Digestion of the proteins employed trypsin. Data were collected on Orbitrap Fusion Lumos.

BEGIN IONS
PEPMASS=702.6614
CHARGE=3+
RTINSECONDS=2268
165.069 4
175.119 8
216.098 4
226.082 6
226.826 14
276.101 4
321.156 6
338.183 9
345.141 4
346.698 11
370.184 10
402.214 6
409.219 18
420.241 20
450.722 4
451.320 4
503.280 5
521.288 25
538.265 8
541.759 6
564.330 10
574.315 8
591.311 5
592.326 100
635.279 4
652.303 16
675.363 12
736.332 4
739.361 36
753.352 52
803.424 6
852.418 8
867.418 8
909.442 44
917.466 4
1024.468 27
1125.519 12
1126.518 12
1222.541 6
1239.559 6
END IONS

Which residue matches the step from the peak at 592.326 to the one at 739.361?
A difference of 147.035 is observed; it matches methionine (M) with oxidation, residue mass 147.035.

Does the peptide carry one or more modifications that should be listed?
Reportable modification: yes; a TMTpro tag on the N-terminus and oxidation on M4.

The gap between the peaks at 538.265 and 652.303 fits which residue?
Delta = 114.038; match: asparagine (N) (residue mass 114.043).

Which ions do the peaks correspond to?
{"y1": 175.119, "y2": 338.183, "y3": 409.219, "y4": 538.265, "y5": 652.303, "y6": 753.352, "y7": 852.418, "y8": 909.442, "y9": 1024.468, "y10": 1125.519, "y11": 1239.559, "b1": 420.241, "b2": 521.288, "b3": 592.326, "b4": 739.361, "b5": 867.418, "y2-NH3": 321.156, "y5-NH3": 635.279, "y6-NH3": 736.332, "y11-NH3": 1222.541, "b2-H2O": 503.280, "b3-H2O": 574.315, "b4-CH4SO": 675.363, "b5-CH4SO": 803.424, "b6-CH4SO": 917.466, "a3": 564.330, "int(NT)": 216.098, "int(M(ox)Q)": 276.101, "int(TNE)": 345.141, "y10 isotope": 1126.518}

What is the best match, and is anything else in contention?
1. (tmtpro)-DTAM(ox)QNTDGVTNEAYR [99%]

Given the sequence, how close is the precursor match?
From the calculated m/z, 702.6625, an error of -1.5 ppm follows.

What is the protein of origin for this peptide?
Porin (Bd0425, Q6MQN6), residues 43 to 58.

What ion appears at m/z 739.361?
The identity of the m/z 739.361 peak is b4: the first 4 residues (DTAM), charge 1+.

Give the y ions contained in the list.
y1, y2, y3, y4, y5, y6, y7, y8, y9, y10 and y11.